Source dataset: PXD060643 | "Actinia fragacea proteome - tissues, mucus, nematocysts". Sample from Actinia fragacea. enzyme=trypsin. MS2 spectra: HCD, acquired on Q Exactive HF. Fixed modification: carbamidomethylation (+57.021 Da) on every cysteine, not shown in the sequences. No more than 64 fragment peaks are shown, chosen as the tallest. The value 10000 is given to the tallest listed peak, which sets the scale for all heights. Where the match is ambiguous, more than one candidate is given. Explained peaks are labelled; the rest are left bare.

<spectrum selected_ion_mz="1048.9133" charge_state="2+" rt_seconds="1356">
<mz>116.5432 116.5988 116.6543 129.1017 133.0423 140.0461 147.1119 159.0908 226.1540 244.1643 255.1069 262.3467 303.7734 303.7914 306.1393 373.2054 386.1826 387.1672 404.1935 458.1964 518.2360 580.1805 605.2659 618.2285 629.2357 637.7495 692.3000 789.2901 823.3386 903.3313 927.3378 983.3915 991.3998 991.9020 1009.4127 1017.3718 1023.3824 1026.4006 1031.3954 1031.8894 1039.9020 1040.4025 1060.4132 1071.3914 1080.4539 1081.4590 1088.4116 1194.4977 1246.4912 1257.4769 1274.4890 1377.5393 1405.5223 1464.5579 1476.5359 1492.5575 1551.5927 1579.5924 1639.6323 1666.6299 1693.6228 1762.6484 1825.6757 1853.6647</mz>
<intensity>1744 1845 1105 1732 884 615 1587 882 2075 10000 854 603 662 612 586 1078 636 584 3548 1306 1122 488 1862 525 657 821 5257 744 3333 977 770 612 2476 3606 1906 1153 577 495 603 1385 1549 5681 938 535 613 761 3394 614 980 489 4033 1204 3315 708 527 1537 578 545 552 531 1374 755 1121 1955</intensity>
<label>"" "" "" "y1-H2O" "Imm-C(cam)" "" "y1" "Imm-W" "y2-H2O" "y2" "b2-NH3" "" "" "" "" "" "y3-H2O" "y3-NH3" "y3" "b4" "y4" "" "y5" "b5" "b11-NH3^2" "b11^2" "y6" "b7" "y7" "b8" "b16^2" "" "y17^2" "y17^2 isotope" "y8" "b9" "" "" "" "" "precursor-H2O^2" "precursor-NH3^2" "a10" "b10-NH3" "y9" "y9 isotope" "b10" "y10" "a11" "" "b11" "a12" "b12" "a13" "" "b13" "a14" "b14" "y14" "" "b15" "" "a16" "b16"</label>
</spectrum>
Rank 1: DRGECGNNNAWMSSNCPK - very strong, 99%
Formula: C81H125N29O31S3; Calculated mass: 2095.8258 Da; Mass error: -6.6 ppm; Observed mass: 2095.812 Da; Order not shown by the fragments: R2-E4, G6-N7